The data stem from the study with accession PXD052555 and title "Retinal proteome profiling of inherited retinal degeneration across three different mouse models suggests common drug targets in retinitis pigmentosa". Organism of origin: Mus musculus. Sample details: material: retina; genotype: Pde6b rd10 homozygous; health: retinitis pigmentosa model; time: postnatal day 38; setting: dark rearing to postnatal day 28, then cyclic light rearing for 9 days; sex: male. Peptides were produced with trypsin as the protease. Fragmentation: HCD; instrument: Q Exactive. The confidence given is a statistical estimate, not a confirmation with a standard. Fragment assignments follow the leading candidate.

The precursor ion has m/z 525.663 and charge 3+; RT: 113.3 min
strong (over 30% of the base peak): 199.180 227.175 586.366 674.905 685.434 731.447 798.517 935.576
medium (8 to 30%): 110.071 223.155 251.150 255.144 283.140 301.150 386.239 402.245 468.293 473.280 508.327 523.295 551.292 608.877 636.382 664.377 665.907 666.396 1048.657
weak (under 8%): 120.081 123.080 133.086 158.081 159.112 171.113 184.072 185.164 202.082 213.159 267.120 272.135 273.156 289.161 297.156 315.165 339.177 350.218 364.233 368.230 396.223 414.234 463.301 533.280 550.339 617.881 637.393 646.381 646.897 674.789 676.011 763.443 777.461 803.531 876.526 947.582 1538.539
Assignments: {"imm(H)": 110.071, "int(LG)": 171.113, "int(GGS-18)": 184.072, "int(VL-28)": 185.164, "a2": 199.180, "int(GGS)": 202.082, "int(VL)": 213.159, "int(LH-28)": 223.155, "b2": 227.175, "int(LH)": 251.150, "y3-17": 272.135, "y3": 289.161, "int(GGSV)": 301.150, "int(LGGS)": 315.165, "int(VLH)": 350.218, "int(LHL)": 364.233, "y4": 402.245, "int(VLHL)": 463.301, "y9^2+": 468.293, "y5": 473.280, "y6": 586.366, "y12-18^2+": 608.877, "y12^2+": 617.881, "y13-18^2+": 637.393, "y14-17^2+": 666.396, "y14^2+": 674.905, "y7": 685.434, "y15^2+": 731.447, "b8": 777.461, "y8": 798.517, "y9": 935.576, "y10": 1048.657}
Ranked matches:
1. ILGGSVLHLVLALRGG	firm, 99%
PTMs: none
Elemental formula: C72H127N21O18
Explained intensity: 75%
Protein: Ubiquitin-like protein NEDD8 (Nedd8, P29595)
Protein positions: 61-76
Observed mass: 1573.967 Da
Order taken from the database: S5-V6, R14-G16